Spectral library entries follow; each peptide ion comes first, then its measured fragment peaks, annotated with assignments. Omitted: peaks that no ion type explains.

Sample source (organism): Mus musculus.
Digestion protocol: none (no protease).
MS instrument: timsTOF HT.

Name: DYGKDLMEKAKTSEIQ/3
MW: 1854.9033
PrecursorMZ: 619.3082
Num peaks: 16
251.100 28 a2
260.159 12 y2
540.752 13 b9++
579.244 47 b5
580.966 16 y15+++
613.302 23 parent-H2O+++
674.321 18 b6-H2O
692.334 26 b6
705.379 20 y6
760.909 12 y13++
776.404 12 y7
780.898 17 y14-NH3++
789.409 16 y14++
798.894 60 b14++
846.921 17 b15-NH3++
855.424 100 b15++
How sure: high, 99%

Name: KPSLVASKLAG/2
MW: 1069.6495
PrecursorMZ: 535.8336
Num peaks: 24
208.145 14 b2-H2O
397.247 37 b8-H2O++
397.740 11 b8-NH3++
406.261 17 b8++
426.271 23 b4
453.795 65 b9-H2O++
454.288 19 b9-NH3++
462.798 69 b9++
471.786 87 y10++
475.283 11 y5
489.311 46 b10-H2O++
489.798 11 b10-NH3++
498.316 41 b10++
525.345 17 b5
526.824 37 parent-H2O++
527.316 28 parent-NH3++
546.321 19 y6
596.376 26 b6
665.402 15 b7-H2O
683.414 56 b7
811.509 100 b8
845.510 37 y9
924.575 14 b9
942.565 53 y10
How sure: high, 99%